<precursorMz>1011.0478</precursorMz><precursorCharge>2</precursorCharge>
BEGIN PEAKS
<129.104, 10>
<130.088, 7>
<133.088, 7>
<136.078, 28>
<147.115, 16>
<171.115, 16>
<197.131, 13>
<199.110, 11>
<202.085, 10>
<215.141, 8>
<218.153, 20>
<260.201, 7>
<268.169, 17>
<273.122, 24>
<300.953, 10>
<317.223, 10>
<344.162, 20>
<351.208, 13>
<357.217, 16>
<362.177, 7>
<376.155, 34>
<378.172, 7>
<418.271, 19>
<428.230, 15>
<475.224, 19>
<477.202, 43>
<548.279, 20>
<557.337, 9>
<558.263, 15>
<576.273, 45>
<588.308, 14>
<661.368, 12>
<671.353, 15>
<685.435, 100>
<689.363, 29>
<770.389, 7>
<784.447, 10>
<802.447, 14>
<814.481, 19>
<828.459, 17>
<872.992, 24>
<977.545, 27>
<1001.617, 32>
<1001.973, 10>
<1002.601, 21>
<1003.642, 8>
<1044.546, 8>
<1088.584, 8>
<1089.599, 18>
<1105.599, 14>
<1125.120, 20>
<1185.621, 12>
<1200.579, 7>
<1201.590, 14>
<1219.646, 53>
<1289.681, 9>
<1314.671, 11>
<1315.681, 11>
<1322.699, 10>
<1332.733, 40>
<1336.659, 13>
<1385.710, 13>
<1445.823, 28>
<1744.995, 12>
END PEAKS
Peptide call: TPYDVLLNQYEPGLTVAK (very strong)
Matched intensity: 67%; Precursor neutral mass: 2020.081 Da
Explained peaks: {"y1+": 147.115, "y2+": 218.153, "y3+": 317.223, "y4+": 418.271, "y7+": 685.435, "y8+": 814.481, "y9+": 977.545, "y10+": 1105.599, "y11+": 1219.646, "y12+": 1332.733, "y13+": 1445.823, "b2+": 199.110, "b3+": 362.177, "b4+": 477.202, "b5+": 576.273, "b6+": 689.363, "b7+": 802.447, "b9+": 1044.546, "b11+": 1336.659, "y1-H2O+": 129.104, "y1-NH3+": 130.088, "y10-NH3+": 1088.584, "b3-H2O+": 344.162, "b5-H2O+": 558.263, "b6-H2O+": 671.353, "a2+": 171.115, "a5+": 548.279, "a6+": 661.368, "int LT-H2O": 197.131, "int LT": 215.141, "int PGL": 268.169, "int PYD": 376.155, "int YDV": 378.172, "int PYDV": 475.224, "int PYDVL": 588.308, "imm Y": 136.078}

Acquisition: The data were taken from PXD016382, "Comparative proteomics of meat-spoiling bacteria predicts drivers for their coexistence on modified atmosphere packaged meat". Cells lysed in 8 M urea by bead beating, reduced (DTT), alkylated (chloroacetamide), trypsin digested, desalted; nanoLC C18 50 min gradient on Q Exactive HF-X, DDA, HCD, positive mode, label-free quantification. Recorded for this sample: material: bacterial cells; medium: meat simulation medium; time: exponential growth phase. Digestion of the proteins employed trypsin. Fragment spectra were generated by HCD and measured on Q Exactive HF-X.